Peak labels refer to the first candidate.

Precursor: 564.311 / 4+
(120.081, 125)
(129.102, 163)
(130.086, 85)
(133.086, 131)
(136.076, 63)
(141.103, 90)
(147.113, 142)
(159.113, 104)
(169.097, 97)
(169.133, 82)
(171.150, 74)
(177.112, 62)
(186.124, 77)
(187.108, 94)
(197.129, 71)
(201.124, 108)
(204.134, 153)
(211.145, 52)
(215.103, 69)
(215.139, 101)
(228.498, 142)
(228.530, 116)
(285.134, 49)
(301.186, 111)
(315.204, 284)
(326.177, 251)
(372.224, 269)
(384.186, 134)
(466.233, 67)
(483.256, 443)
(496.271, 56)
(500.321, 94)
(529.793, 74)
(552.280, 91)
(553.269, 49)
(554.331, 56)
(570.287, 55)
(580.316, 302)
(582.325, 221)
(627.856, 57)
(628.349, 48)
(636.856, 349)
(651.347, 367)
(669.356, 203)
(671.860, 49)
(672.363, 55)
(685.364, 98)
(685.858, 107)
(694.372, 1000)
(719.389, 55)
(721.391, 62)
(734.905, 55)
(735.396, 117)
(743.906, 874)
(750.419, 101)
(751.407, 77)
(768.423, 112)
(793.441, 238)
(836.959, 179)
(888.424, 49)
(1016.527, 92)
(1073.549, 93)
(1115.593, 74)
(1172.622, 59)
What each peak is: [(694.372, "y11²⁺"), (743.906, "y12²⁺"), (483.256, "b5"), (651.347, "b7-H2O"), (636.856, "y10²⁺"), (580.316, "y9²⁺"), (315.204, "y3"), (793.441, "y13²⁺"), (582.325, "b6"), (669.356, "b7"), (836.959, "y14²⁺"), (129.102, "y1-H2O"), (147.113, "y1"), (384.186, "PTAN internal"), (735.396, "y12-NH3²⁺"), (768.423, "b8"), (201.124, "y2-NH3"), (685.858, "y11-NH3²⁺"), (159.113, "VS-CO internal"), (215.139, "LT internal"), (750.419, "b8-H2O"), (685.364, "y11-H2O²⁺"), (169.097, "PA internal"), (500.321, "y4"), (187.108, "VS internal"), (141.103, "PA-CO internal"), (130.086, "y1-NH3"), (169.133, "a2"), (529.793, "y8²⁺"), (197.129, "b2"), (215.103, "VD internal"), (466.233, "b5-NH3"), (627.856, "y10-H2O²⁺"), (554.331, "a6"), (496.271, "y12³⁺"), (734.905, "y12-H2O²⁺"), (570.287, "PTANVS internal"), (628.349, "y10-NH3²⁺")]
Interpretation: VPTANVSVVDLTC(cam)RLEK(cam)PAK
ID confidence: low, 60%
Observed mass: 2253.215 Da

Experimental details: This sample is of Homo sapiens origin. Experimental condition: strain: A549; material: cells. Digest: trypsin. Spectra were recorded on Orbitrap Exploris 480 using HCD fragmentation.